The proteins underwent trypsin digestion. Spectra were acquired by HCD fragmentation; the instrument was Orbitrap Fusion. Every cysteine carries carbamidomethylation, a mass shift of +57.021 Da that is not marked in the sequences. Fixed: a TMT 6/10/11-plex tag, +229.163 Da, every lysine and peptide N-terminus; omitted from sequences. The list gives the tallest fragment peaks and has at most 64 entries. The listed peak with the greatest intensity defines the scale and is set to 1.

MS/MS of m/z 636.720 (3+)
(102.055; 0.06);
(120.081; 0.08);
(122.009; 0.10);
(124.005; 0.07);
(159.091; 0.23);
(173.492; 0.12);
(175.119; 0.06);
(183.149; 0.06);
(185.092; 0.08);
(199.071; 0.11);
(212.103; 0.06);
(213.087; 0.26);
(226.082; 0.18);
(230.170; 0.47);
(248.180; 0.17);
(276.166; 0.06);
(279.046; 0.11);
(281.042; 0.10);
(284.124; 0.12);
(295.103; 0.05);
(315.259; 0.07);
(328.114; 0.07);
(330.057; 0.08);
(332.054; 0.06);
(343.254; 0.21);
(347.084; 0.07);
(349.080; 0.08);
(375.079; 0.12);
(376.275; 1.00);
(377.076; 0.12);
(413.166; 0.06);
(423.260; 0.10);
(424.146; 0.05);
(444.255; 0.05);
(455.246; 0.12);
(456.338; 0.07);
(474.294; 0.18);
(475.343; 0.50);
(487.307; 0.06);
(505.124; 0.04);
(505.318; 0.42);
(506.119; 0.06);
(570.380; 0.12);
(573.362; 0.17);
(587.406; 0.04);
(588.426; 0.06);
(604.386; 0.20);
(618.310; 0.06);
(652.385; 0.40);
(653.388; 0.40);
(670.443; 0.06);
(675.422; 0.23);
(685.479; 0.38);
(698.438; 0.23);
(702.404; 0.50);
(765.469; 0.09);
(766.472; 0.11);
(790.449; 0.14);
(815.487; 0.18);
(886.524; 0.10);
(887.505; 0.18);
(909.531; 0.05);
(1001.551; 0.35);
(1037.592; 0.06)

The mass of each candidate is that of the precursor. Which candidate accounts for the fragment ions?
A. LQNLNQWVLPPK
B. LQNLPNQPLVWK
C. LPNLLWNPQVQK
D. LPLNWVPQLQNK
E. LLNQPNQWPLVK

E: LLNQPNQWPLVK. How many b and y ions match? 4 for A, 5 for B, 2 for C, 2 for D and 10 for E.

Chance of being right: 0.99
Labelled peaks: 376.275 y1, 475.343 y2, 588.426 y3, 685.479 y4, 343.254 b1, 456.338 b2, 570.380 b3, 698.438 b4, 909.531 b6, 1037.592 b7, 315.259 a1, 670.443 a4, 159.091 imm. W, 230.170 cleaved tag